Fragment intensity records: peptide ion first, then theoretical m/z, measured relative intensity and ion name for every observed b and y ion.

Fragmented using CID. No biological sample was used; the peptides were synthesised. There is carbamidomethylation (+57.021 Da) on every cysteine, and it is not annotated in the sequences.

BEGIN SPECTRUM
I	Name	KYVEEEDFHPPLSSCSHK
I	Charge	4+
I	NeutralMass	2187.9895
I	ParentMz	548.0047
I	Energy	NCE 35
mass_to_charge=186.106 int=2 id=y3^2+
mass_to_charge=196.121 int=1 id=b3^2+
mass_to_charge=206.760 int=1 id=y5^3+
mass_to_charge=266.121 int=4 id=y4^2+
mass_to_charge=273.466 int=1 id=y7^3+
mass_to_charge=284.172 int=3 id=y2
mass_to_charge=292.166 int=6 id=b2
mass_to_charge=305.817 int=1 id=y8^3+
mass_to_charge=309.637 int=6 id=y5^2+
mass_to_charge=325.163 int=2 id=b5^2+
mass_to_charge=338.168 int=4 id=y9^3+
mass_to_charge=353.153 int=12 id=y6^2+
mass_to_charge=371.204 int=11 id=y3
mass_to_charge=383.854 int=14 id=y10^3+
mass_to_charge=391.234 int=7 id=b3
mass_to_charge=409.695 int=1 id=y7^2+
mass_to_charge=425.528 int=10 id=b10^3+
mass_to_charge=432.877 int=88 id=y11^3+
mass_to_charge=447.198 int=7 id=b7^2+
mass_to_charge=458.221 int=9 id=y8^2+
mass_to_charge=471.219 int=27 id=y12^3+
mass_to_charge=506.748 int=100 id=y9^2+
mass_to_charge=514.233 int=18 id=y13^3+
mass_to_charge=520.277 int=42 id=b4
mass_to_charge=520.732 int=42 id=b8^2+
mass_to_charge=531.234 int=35 id=y4
mass_to_charge=553.595 int=1 id=b14^3+
mass_to_charge=557.247 int=2 id=y14^3+
mass_to_charge=575.277 int=20 id=y10^2+
mass_to_charge=589.262 int=24 id=b9^2+
mass_to_charge=600.262 int=5 id=y15^3+
mass_to_charge=618.266 int=26 id=y5
mass_to_charge=633.284 int=17 id=y16^3+
mass_to_charge=648.811 int=34 id=y11^2+
mass_to_charge=649.319 int=34 id=b5
mass_to_charge=681.635 int=26 id=b17^3+
mass_to_charge=686.314 int=22 id=b11^2+
mass_to_charge=687.639 int=35 id=y17^3+
mass_to_charge=705.298 int=29 id=y6
mass_to_charge=706.325 int=39 id=y12^2+
mass_to_charge=770.846 int=15 id=y13^2+
mass_to_charge=778.362 int=12 id=b6
mass_to_charge=786.372 int=10 id=b13^2+
mass_to_charge=818.383 int=6 id=y7
mass_to_charge=829.888 int=7 id=b14^2+
mass_to_charge=835.367 int=30 id=y14^2+
mass_to_charge=893.389 int=31 id=b7
mass_to_charge=909.904 int=1 id=b15^2+
mass_to_charge=915.435 int=2 id=y8
mass_to_charge=949.423 int=8 id=y16^2+
mass_to_charge=1012.488 int=7 id=y9
mass_to_charge=1030.955 int=1 id=y17^2+
mass_to_charge=1040.457 int=4 id=b8
mass_to_charge=1149.547 int=1 id=y10
mass_to_charge=1177.516 int=1 id=b9
END SPECTRUM

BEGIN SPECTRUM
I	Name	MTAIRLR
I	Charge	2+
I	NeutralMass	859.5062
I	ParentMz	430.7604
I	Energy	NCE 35
mass_to_charge=175.119 int=100 id=y1
mass_to_charge=233.095 int=46 id=b2
mass_to_charge=279.198 int=14 id=y4^2+
mass_to_charge=287.163 int=11 id=b5^2+
mass_to_charge=288.203 int=55 id=y2
mass_to_charge=304.133 int=16 id=b3
mass_to_charge=314.716 int=64 id=y5^2+
mass_to_charge=343.705 int=6 id=b6^2+
mass_to_charge=365.240 int=85 id=y6^2+
mass_to_charge=417.217 int=9 id=b4
mass_to_charge=444.304 int=23 id=y3
mass_to_charge=557.388 int=29 id=y4
mass_to_charge=573.318 int=85 id=b5
mass_to_charge=628.425 int=67 id=y5
mass_to_charge=686.402 int=99 id=b6
mass_to_charge=729.473 int=32 id=y6
END SPECTRUM

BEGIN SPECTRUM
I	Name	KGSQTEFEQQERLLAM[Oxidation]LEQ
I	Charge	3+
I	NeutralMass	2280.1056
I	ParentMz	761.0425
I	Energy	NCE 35
mass_to_charge=276.119 int=1 id=y2
mass_to_charge=316.156 int=1 id=b6^2+
mass_to_charge=389.203 int=2 id=y3
mass_to_charge=401.214 int=1 id=b4
mass_to_charge=454.211 int=1 id=b8^2+
mass_to_charge=495.276 int=1 id=y8^2+
mass_to_charge=502.262 int=1 id=b5
mass_to_charge=518.241 int=1 id=b9^2+
mass_to_charge=536.238 int=3 id=y4
mass_to_charge=582.270 int=1 id=b10^2+
mass_to_charge=607.276 int=5 id=y5
mass_to_charge=623.827 int=1 id=y10^2+
mass_to_charge=646.791 int=1 id=b11^2+
mass_to_charge=720.360 int=1 id=y6
mass_to_charge=724.842 int=3 id=b12^2+
mass_to_charge=752.377 int=5 id=y12^2+
mass_to_charge=778.373 int=1 id=b7
mass_to_charge=781.384 int=4 id=b13^2+
mass_to_charge=825.911 int=1 id=y13^2+
mass_to_charge=833.444 int=1 id=y7
mass_to_charge=837.926 int=27 id=b14^2+
mass_to_charge=873.444 int=18 id=b15^2+
mass_to_charge=890.433 int=1 id=y14^2+
mass_to_charge=907.416 int=1 id=b8
mass_to_charge=940.957 int=1 id=y15^2+
mass_to_charge=946.962 int=35 id=b16^2+
mass_to_charge=989.545 int=2 id=y8
mass_to_charge=1003.504 int=28 id=b17^2+
mass_to_charge=1004.986 int=10 id=y16^2+
mass_to_charge=1035.474 int=1 id=b9
mass_to_charge=1048.502 int=1 id=y17^2+
mass_to_charge=1068.026 int=100 id=b18^2+
mass_to_charge=1077.013 int=1 id=y18^2+
mass_to_charge=1118.587 int=1 id=y9
mass_to_charge=1163.533 int=1 id=b10
mass_to_charge=1246.646 int=1 id=y10
mass_to_charge=1292.575 int=1 id=b11
mass_to_charge=1374.705 int=1 id=y11
mass_to_charge=1448.676 int=1 id=b12
END SPECTRUM

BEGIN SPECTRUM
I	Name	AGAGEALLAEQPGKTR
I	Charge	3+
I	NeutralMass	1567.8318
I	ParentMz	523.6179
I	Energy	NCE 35
mass_to_charge=175.119 int=1 id=y1
mass_to_charge=200.103 int=4 id=b3
mass_to_charge=231.145 int=1 id=y4^2+
mass_to_charge=257.124 int=2 id=b4
mass_to_charge=276.167 int=1 id=y2
mass_to_charge=279.672 int=3 id=y5^2+
mass_to_charge=343.701 int=2 id=y6^2+
mass_to_charge=386.167 int=5 id=b5
mass_to_charge=404.262 int=1 id=y3
mass_to_charge=408.222 int=4 id=y7^2+
mass_to_charge=443.741 int=21 id=y8^2+
mass_to_charge=457.204 int=5 id=b6
mass_to_charge=461.283 int=2 id=y4
mass_to_charge=500.283 int=36 id=y9^2+
mass_to_charge=556.825 int=29 id=y10^2+
mass_to_charge=558.336 int=3 id=y5
mass_to_charge=570.288 int=5 id=b7
mass_to_charge=592.343 int=59 id=y11^2+
mass_to_charge=656.865 int=27 id=y12^2+
mass_to_charge=683.372 int=5 id=b8
mass_to_charge=685.375 int=100 id=y13^2+
mass_to_charge=686.394 int=10 id=y6
mass_to_charge=697.867 int=1 id=b15^2+
mass_to_charge=720.894 int=80 id=y14^2+
mass_to_charge=749.405 int=45 id=y15^2+
mass_to_charge=754.409 int=2 id=b9
mass_to_charge=815.437 int=1 id=y7
mass_to_charge=883.452 int=2 id=b10
mass_to_charge=886.474 int=1 id=y8
mass_to_charge=999.558 int=1 id=y9
mass_to_charge=1011.511 int=1 id=b11
END SPECTRUM

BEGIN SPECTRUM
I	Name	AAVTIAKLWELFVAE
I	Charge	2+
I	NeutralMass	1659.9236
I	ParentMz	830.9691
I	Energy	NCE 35
mass_to_charge=318.166 int=5 id=y3
mass_to_charge=328.211 int=1 id=b7^2+
mass_to_charge=343.198 int=1 id=b4
mass_to_charge=456.282 int=5 id=b5
mass_to_charge=465.234 int=12 id=y4
mass_to_charge=527.319 int=4 id=b6
mass_to_charge=542.313 int=6 id=b10^2+
mass_to_charge=578.318 int=18 id=y5
mass_to_charge=598.856 int=20 id=b11^2+
mass_to_charge=603.332 int=3 id=y10^2+
mass_to_charge=655.414 int=11 id=b7
mass_to_charge=672.390 int=49 id=b12^2+
mass_to_charge=707.361 int=25 id=y6
mass_to_charge=710.398 int=1 id=y12^2+
mass_to_charge=721.924 int=100 id=b13^2+
mass_to_charge=757.443 int=48 id=b14^2+
mass_to_charge=768.498 int=17 id=b8
mass_to_charge=795.451 int=4 id=y14^2+
mass_to_charge=893.440 int=13 id=y7
mass_to_charge=954.577 int=32 id=b9
mass_to_charge=1006.524 int=6 id=y8
mass_to_charge=1083.620 int=29 id=b10
mass_to_charge=1134.619 int=5 id=y9
mass_to_charge=1196.704 int=38 id=b11
mass_to_charge=1205.656 int=6 id=y10
mass_to_charge=1343.772 int=23 id=b12
mass_to_charge=1419.788 int=1 id=y12
mass_to_charge=1442.841 int=5 id=b13
END SPECTRUM

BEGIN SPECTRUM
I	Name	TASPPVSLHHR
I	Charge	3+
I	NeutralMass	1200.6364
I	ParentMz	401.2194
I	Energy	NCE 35
mass_to_charge=156.593 int=1 id=y2^2+
mass_to_charge=173.092 int=12 id=b2
mass_to_charge=175.119 int=1 id=y1
mass_to_charge=225.122 int=1 id=y3^2+
mass_to_charge=260.124 int=2 id=b3
mass_to_charge=281.664 int=1 id=y4^2+
mass_to_charge=312.178 int=1 id=y2
mass_to_charge=325.180 int=1 id=y5^2+
mass_to_charge=357.177 int=1 id=b4
mass_to_charge=374.714 int=3 id=y6^2+
mass_to_charge=423.241 int=5 id=y7^2+
mass_to_charge=445.740 int=1 id=b9^2+
mass_to_charge=449.237 int=1 id=y3
mass_to_charge=454.230 int=1 id=b5
mass_to_charge=471.767 int=17 id=y8^2+
mass_to_charge=515.283 int=100 id=y9^2+
mass_to_charge=550.802 int=1 id=y10^2+
mass_to_charge=553.298 int=1 id=b6
mass_to_charge=562.321 int=1 id=y4
mass_to_charge=640.330 int=1 id=b7
mass_to_charge=649.353 int=1 id=y5
mass_to_charge=748.421 int=1 id=y6
mass_to_charge=753.414 int=1 id=b8
mass_to_charge=845.474 int=1 id=y7
END SPECTRUM

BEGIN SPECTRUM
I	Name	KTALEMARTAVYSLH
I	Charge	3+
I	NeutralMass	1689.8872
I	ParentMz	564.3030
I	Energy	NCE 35
mass_to_charge=156.077 int=1 id=y1
mass_to_charge=230.150 int=1 id=b2
mass_to_charge=260.132 int=1 id=y4^2+
mass_to_charge=269.161 int=2 id=y2
mass_to_charge=272.160 int=1 id=b5^2+
mass_to_charge=301.187 int=1 id=b3
mass_to_charge=309.666 int=1 id=y5^2+
mass_to_charge=356.193 int=3 id=y3
mass_to_charge=373.199 int=1 id=b7^2+
mass_to_charge=414.271 int=1 id=b4
mass_to_charge=451.250 int=4 id=b8^2+
mass_to_charge=509.277 int=3 id=y9^2+
mass_to_charge=519.256 int=13 id=y4
mass_to_charge=537.292 int=4 id=b10^2+
mass_to_charge=543.314 int=7 id=b5
mass_to_charge=574.798 int=8 id=y10^2+
mass_to_charge=586.826 int=3 id=b11^2+
mass_to_charge=618.325 int=3 id=y5
mass_to_charge=639.319 int=7 id=y11^2+
mass_to_charge=668.358 int=4 id=b12^2+
mass_to_charge=674.354 int=1 id=b6
mass_to_charge=689.362 int=1 id=y6
mass_to_charge=695.861 int=10 id=y12^2+
mass_to_charge=711.874 int=7 id=b13^2+
mass_to_charge=731.380 int=47 id=y13^2+
mass_to_charge=745.391 int=5 id=b7
mass_to_charge=768.416 int=22 id=b14^2+
mass_to_charge=781.903 int=100 id=y14^2+
mass_to_charge=790.409 int=2 id=y7
mass_to_charge=901.492 int=1 id=b8
mass_to_charge=946.510 int=1 id=y8
mass_to_charge=1002.540 int=1 id=b9
mass_to_charge=1017.548 int=1 id=y9
mass_to_charge=1073.577 int=1 id=b10
mass_to_charge=1148.588 int=1 id=y10
mass_to_charge=1172.646 int=1 id=b11
mass_to_charge=1277.631 int=1 id=y11
mass_to_charge=1335.709 int=1 id=b12
mass_to_charge=1390.715 int=1 id=y12
END SPECTRUM

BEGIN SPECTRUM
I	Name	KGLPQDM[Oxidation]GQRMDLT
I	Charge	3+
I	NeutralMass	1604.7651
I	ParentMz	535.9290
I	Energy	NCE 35
mass_to_charge=186.124 int=1 id=b2
mass_to_charge=233.150 int=1 id=y2
mass_to_charge=262.663 int=1 id=b5^2+
mass_to_charge=299.208 int=2 id=b3
mass_to_charge=318.163 int=1 id=y5^2+
mass_to_charge=320.177 int=2 id=b6^2+
mass_to_charge=348.177 int=1 id=y3
mass_to_charge=382.192 int=1 id=y6^2+
mass_to_charge=393.694 int=2 id=b7^2+
mass_to_charge=396.261 int=1 id=b4
mass_to_charge=410.703 int=1 id=y7^2+
mass_to_charge=422.205 int=1 id=b8^2+
mass_to_charge=479.217 int=2 id=y4
mass_to_charge=484.220 int=4 id=y8^2+
mass_to_charge=486.234 int=5 id=b9^2+
mass_to_charge=564.285 int=3 id=b10^2+
mass_to_charge=605.763 int=3 id=y10^2+
mass_to_charge=629.805 int=3 id=b11^2+
mass_to_charge=635.318 int=3 id=y5
mass_to_charge=639.346 int=5 id=b6
mass_to_charge=654.290 int=3 id=y11^2+
mass_to_charge=687.319 int=22 id=b12^2+
mass_to_charge=710.832 int=1 id=y12^2+
mass_to_charge=739.342 int=3 id=y13^2+
mass_to_charge=743.861 int=100 id=b13^2+
mass_to_charge=763.377 int=1 id=y6
mass_to_charge=786.381 int=1 id=b7
mass_to_charge=820.398 int=1 id=y7
mass_to_charge=843.403 int=1 id=b8
mass_to_charge=967.434 int=1 id=y8
mass_to_charge=971.461 int=1 id=b9
mass_to_charge=1082.460 int=1 id=y9
END SPECTRUM

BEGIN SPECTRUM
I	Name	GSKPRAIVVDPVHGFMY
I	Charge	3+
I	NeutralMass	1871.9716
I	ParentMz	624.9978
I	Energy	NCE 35
mass_to_charge=182.081 int=5 id=y1
mass_to_charge=263.658 int=1 id=b5^2+
mass_to_charge=273.156 int=1 id=b3
mass_to_charge=299.177 int=1 id=b6^2+
mass_to_charge=313.122 int=3 id=y2
mass_to_charge=370.208 int=3 id=b4
mass_to_charge=377.173 int=1 id=y6^2+
mass_to_charge=405.253 int=6 id=b8^2+
mass_to_charge=425.699 int=5 id=y7^2+
mass_to_charge=454.787 int=6 id=b9^2+
mass_to_charge=460.190 int=1 id=y3
mass_to_charge=483.213 int=5 id=y8^2+
mass_to_charge=512.301 int=38 id=b10^2+
mass_to_charge=517.212 int=6 id=y4
mass_to_charge=526.310 int=8 id=b5
mass_to_charge=560.827 int=6 id=b11^2+
mass_to_charge=582.281 int=5 id=y10^2+
mass_to_charge=597.347 int=36 id=b6
mass_to_charge=610.362 int=20 id=b12^2+
mass_to_charge=638.823 int=16 id=y11^2+
mass_to_charge=654.270 int=5 id=y5
mass_to_charge=674.342 int=1 id=y12^2+
mass_to_charge=678.891 int=10 id=b13^2+
mass_to_charge=707.402 int=6 id=b14^2+
mass_to_charge=710.431 int=6 id=b7
mass_to_charge=752.392 int=4 id=y13^2+
mass_to_charge=753.339 int=3 id=y6
mass_to_charge=780.936 int=35 id=b15^2+
mass_to_charge=800.919 int=17 id=y14^2+
mass_to_charge=809.499 int=10 id=b8
mass_to_charge=846.456 int=100 id=b16^2+
mass_to_charge=850.392 int=15 id=y7
mass_to_charge=864.966 int=4 id=y15^2+
mass_to_charge=908.482 int=5 id=y16^2+
mass_to_charge=908.568 int=5 id=b9
mass_to_charge=965.419 int=12 id=y8
mass_to_charge=1023.595 int=7 id=b10
mass_to_charge=1064.487 int=5 id=y9
mass_to_charge=1120.647 int=1 id=b11
mass_to_charge=1163.555 int=1 id=y10
mass_to_charge=1219.716 int=1 id=b12
mass_to_charge=1276.639 int=1 id=y11
mass_to_charge=1347.677 int=1 id=y12
mass_to_charge=1560.865 int=1 id=b15
END SPECTRUM

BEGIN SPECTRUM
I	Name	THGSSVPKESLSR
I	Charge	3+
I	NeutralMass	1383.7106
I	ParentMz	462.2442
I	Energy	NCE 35
mass_to_charge=175.119 int=2 id=y1
mass_to_charge=188.121 int=1 id=y3^2+
mass_to_charge=192.087 int=1 id=b4^2+
mass_to_charge=231.637 int=1 id=y4^2+
mass_to_charge=239.114 int=28 id=b2
mass_to_charge=262.151 int=4 id=y2
mass_to_charge=285.138 int=2 id=b6^2+
mass_to_charge=296.135 int=2 id=b3
mass_to_charge=296.158 int=2 id=y5^2+
mass_to_charge=333.664 int=1 id=b7^2+
mass_to_charge=360.206 int=1 id=y6^2+
mass_to_charge=375.235 int=3 id=y3
mass_to_charge=383.167 int=1 id=b4
mass_to_charge=408.732 int=48 id=y7^2+
mass_to_charge=458.267 int=1 id=y8^2+
mass_to_charge=462.233 int=1 id=b9^2+
mass_to_charge=462.267 int=1 id=y4
mass_to_charge=470.199 int=1 id=b5
mass_to_charge=501.783 int=2 id=y9^2+
mass_to_charge=545.299 int=7 id=y10^2+
mass_to_charge=562.291 int=1 id=b11^2+
mass_to_charge=569.268 int=21 id=b6
mass_to_charge=573.809 int=100 id=y11^2+
mass_to_charge=591.310 int=29 id=y5
mass_to_charge=642.339 int=3 id=y12^2+
mass_to_charge=666.321 int=1 id=b7
mass_to_charge=719.405 int=4 id=y6
mass_to_charge=794.416 int=1 id=b8
mass_to_charge=816.457 int=12 id=y7
mass_to_charge=915.526 int=1 id=y8
mass_to_charge=1002.558 int=1 id=y9
mass_to_charge=1010.490 int=1 id=b10
mass_to_charge=1089.590 int=1 id=y10
END SPECTRUM

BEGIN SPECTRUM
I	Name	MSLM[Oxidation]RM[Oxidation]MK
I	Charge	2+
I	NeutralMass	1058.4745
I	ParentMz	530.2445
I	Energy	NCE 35
mass_to_charge=219.080 int=14 id=b2
mass_to_charge=278.153 int=13 id=y2
mass_to_charge=291.149 int=1 id=y4^2+
mass_to_charge=318.154 int=2 id=b5^2+
mass_to_charge=332.164 int=20 id=b3
mass_to_charge=364.666 int=7 id=y5^2+
mass_to_charge=391.672 int=36 id=b6^2+
mass_to_charge=421.208 int=57 id=y6^2+
mass_to_charge=425.189 int=34 id=y3
mass_to_charge=457.192 int=56 id=b7^2+
mass_to_charge=464.724 int=100 id=y7^2+
mass_to_charge=479.199 int=19 id=b4
mass_to_charge=581.290 int=24 id=y4
mass_to_charge=635.300 int=13 id=b5
mass_to_charge=728.325 int=33 id=y5
mass_to_charge=782.336 int=67 id=b6
mass_to_charge=841.409 int=13 id=y6
mass_to_charge=913.376 int=91 id=b7
mass_to_charge=928.441 int=21 id=y7
END SPECTRUM

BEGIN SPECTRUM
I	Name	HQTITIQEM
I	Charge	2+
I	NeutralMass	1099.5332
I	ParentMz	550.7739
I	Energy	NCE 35
mass_to_charge=266.125 int=2 id=b2
mass_to_charge=279.101 int=33 id=y2
mass_to_charge=291.156 int=1 id=b5^2+
mass_to_charge=347.698 int=3 id=b6^2+
mass_to_charge=367.172 int=4 id=b3
mass_to_charge=407.159 int=47 id=y3
mass_to_charge=411.727 int=17 id=b7^2+
mass_to_charge=476.248 int=100 id=b8^2+
mass_to_charge=480.257 int=34 id=b4
mass_to_charge=520.244 int=17 id=y4
mass_to_charge=581.304 int=15 id=b5
mass_to_charge=621.291 int=25 id=y5
mass_to_charge=694.388 int=58 id=b6
mass_to_charge=734.375 int=4 id=y6
mass_to_charge=822.447 int=66 id=b7
mass_to_charge=835.423 int=5 id=y7
mass_to_charge=951.489 int=33 id=b8
END SPECTRUM

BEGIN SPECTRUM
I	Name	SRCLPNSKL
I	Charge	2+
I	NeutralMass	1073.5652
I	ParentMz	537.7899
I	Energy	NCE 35
mass_to_charge=231.140 int=1 id=y4^2+
mass_to_charge=244.140 int=7 id=b2
mass_to_charge=259.131 int=1 id=b4^2+
mass_to_charge=260.197 int=11 id=y2
mass_to_charge=307.658 int=2 id=b5^2+
mass_to_charge=336.208 int=1 id=y6^2+
mass_to_charge=347.229 int=7 id=y3
mass_to_charge=364.679 int=2 id=b6^2+
mass_to_charge=404.171 int=4 id=b3
mass_to_charge=408.195 int=9 id=b7^2+
mass_to_charge=416.223 int=6 id=y7^2+
mass_to_charge=461.272 int=6 id=y4
mass_to_charge=472.243 int=39 id=b8^2+
mass_to_charge=494.274 int=7 id=y8^2+
mass_to_charge=517.255 int=100 id=b4
mass_to_charge=558.325 int=33 id=y5
mass_to_charge=614.308 int=8 id=b5
mass_to_charge=671.409 int=3 id=y6
mass_to_charge=728.351 int=35 id=b6
mass_to_charge=815.383 int=66 id=b7
mass_to_charge=831.439 int=7 id=y7
mass_to_charge=943.478 int=6 id=b8
END SPECTRUM